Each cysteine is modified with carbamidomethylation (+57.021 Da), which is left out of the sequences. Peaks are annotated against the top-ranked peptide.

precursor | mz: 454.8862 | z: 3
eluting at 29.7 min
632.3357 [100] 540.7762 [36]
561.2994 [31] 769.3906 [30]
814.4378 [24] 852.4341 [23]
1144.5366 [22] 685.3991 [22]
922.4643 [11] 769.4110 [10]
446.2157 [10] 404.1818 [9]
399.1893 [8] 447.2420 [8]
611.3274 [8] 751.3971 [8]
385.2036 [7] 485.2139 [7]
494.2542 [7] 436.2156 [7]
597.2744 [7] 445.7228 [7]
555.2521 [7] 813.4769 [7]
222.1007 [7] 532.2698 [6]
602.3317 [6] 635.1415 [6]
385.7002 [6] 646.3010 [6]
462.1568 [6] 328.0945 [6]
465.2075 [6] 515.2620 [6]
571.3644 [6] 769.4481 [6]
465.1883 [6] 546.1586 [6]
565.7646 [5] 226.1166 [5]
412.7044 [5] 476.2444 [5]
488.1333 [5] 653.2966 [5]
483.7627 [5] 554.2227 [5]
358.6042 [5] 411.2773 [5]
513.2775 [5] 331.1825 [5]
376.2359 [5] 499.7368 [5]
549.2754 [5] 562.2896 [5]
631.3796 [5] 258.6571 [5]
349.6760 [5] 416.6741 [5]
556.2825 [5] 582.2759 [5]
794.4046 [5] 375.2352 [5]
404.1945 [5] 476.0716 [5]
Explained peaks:
y3	375.2352
y7(2+)	385.2036
y9(2+)	515.2620
y5	561.2994
y6	632.3357
y11(2+)	646.3010
y7-H2O	751.3971
y7	769.3906
y8-CH4SO	852.4341
y10	1144.5366
Peptide: AFDLM(ox)HAGESIR (99%)
Mods: oxidation on M5
Calculated monoisotopic mass: 1361.6398 Da
Precursor mass error: -2.2 ppm
Share of listed intensity explained: 38%
Bond coverage: 7 of 11
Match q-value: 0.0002
Protein's organism: Caulobacter vibrioides
Measured neutral mass: 1361.637 Da
Stretches of unproven order: L4-M5, G8-E9, S10-R12

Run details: Sample from Caulobacter vibrioides NA1000. The enzyme used for digestion was trypsin. What were the spectra measured on? timsTOF Pro.